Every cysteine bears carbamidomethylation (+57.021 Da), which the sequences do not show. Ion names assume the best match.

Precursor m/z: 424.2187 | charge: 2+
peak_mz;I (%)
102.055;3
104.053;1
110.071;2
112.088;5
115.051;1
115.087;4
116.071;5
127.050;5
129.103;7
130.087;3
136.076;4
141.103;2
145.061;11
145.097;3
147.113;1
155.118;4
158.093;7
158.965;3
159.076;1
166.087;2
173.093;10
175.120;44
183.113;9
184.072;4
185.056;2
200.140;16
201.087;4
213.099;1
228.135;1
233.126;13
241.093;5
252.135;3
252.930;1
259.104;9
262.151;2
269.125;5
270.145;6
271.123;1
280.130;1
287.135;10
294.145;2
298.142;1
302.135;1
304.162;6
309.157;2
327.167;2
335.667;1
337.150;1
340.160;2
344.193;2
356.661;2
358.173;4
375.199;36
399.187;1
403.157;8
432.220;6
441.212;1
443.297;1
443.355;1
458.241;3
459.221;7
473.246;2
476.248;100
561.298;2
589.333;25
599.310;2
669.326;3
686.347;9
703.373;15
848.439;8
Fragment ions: 175.12 y1 +R | 304.16 y2 +E | 375.20 y3 +A | 476.25 y4 +T | 589.33 y5 +I | 703.37 y6 +N | 145.06 b2 +GS | 259.10 b3 +N | 158.09 y1-17 | 287.14 y2-17 | 358.17 y3-17 | 458.24 y4-18 | 459.22 y4-17 | 686.35 y6-17 | 127.05 b2-18 | 241.09 b3-18 | 145.10 TA-28 internal | 173.09 TA internal | 200.14 NI-28 internal | 201.09 AE internal | 228.14 NI internal | 302.14 TAE internal | 102.06 Imm-E | 112.09 Imm-R-17
Proposed peptide: GSNITAER
Confidence: 99%
Mods: none
Elemental formula: C33H58N12O14
Precursor mass error: +3.9 ppm
Bond coverage: 6 of 7
Measured neutral mass: 846.423 Da

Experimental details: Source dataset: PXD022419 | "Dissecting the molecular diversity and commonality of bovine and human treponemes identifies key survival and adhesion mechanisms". Recorded for this sample: material: cell pellet. Digestion protease: trypsin. Run on Q Exactive.